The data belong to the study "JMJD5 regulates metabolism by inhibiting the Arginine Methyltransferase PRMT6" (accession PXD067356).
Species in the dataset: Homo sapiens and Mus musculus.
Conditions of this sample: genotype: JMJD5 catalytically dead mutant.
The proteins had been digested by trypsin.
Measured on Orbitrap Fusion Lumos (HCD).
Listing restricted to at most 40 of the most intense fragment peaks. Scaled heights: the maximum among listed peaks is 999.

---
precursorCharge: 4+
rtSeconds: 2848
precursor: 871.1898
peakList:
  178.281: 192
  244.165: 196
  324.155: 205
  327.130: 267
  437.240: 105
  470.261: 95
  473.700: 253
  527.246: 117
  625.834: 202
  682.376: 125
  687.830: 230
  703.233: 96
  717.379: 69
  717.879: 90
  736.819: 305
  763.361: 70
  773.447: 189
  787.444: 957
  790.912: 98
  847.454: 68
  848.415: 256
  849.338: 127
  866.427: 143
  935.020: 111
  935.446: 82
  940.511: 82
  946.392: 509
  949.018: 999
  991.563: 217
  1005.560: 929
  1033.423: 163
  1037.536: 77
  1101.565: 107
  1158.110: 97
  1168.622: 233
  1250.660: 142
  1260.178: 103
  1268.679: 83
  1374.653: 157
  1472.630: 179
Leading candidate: EQRTRHLLTDLPLPPELPGGDLSPPDS[+79.9663]PEPK (85%)
Elemental formula: C150H242N41O52P; Mass error: +0.3 ppm; Intensity explained: 82%; Cleavages seen: 11 of 30; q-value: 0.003; Species: Homo sapiens
Ion assignments: 244.165 [y2] | 470.261 [y4] | 849.338 [y7] | 946.392 [y8] | 473.700 [y8++] | 1033.423 [y9] | 1472.630 [y14] | 736.819 [y14++] | 1250.660 [b10] | 625.834 [b10++] | 682.376 [b11++] | 787.444 [b13++] | 949.018 [b16++] | 1005.560 [b17++] | 1168.622 [b21++] | 1268.679 [b23++] | 848.415 [y8-H3PO4] | 935.446 [y9-H3PO4] | 1374.653 [y14-H3PO4] | 687.830 [y14-H3PO4++] | 940.511 [b16-NH3++] | 1260.178 [b23-NH3++] | 324.155 [int. PPE] | 327.130 [int. PGGD] | 437.240 [int. LPPE] | 527.246 [int. PGGDLS] | 703.233 [int. PPDS[+79.9663]PE]